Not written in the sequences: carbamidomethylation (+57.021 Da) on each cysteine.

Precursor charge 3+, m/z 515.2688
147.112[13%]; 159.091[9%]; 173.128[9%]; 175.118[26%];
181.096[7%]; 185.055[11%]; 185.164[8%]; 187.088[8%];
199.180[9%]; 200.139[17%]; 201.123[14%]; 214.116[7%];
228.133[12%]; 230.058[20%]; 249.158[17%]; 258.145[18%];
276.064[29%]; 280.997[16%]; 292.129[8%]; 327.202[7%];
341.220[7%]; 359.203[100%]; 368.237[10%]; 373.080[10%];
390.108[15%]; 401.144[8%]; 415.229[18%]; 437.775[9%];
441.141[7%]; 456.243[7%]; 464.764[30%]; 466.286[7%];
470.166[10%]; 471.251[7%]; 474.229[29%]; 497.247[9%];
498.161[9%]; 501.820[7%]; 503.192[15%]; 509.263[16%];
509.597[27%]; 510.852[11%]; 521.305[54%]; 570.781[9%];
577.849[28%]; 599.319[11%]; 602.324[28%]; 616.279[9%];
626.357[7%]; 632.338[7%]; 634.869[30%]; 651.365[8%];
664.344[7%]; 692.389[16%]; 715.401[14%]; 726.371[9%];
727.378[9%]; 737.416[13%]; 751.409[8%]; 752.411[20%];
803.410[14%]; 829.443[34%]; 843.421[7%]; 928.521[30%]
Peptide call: CDNLLVNLKDPSR
How sure: 0.99
Elemental formula: C64H110N20O22S
Neutral mass: 1542.785 Da
Order not fixed by the main ion series: P11-S12
Peak assignments:
y1 175.118
int(NL-CO) 200.139
int(VN) 214.116
int(NL) 228.133
b2 276.064
int(LVN) 327.202
int(NLL) 341.220
y3 359.203
b3-NH3 373.080
b3 390.108
y7^2+ 415.229
int(DNLL) 456.243
y8^2+ 464.764
y4 474.229
b4 503.192
precursor-H2O^3+ 509.263
precursor-NH3^3+ 509.597
y9^2+ 521.305
y10^2+ 577.849
y5 602.324
b5 616.279
y11-NH3^2+ 626.357
y11^2+ 634.869
y12^2+ 692.389
y6 715.401
y7 829.443
y8 928.521

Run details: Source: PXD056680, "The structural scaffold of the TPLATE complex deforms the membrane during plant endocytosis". The specimen is from Arabidopsis thaliana. Digestion of the proteins employed trypsin.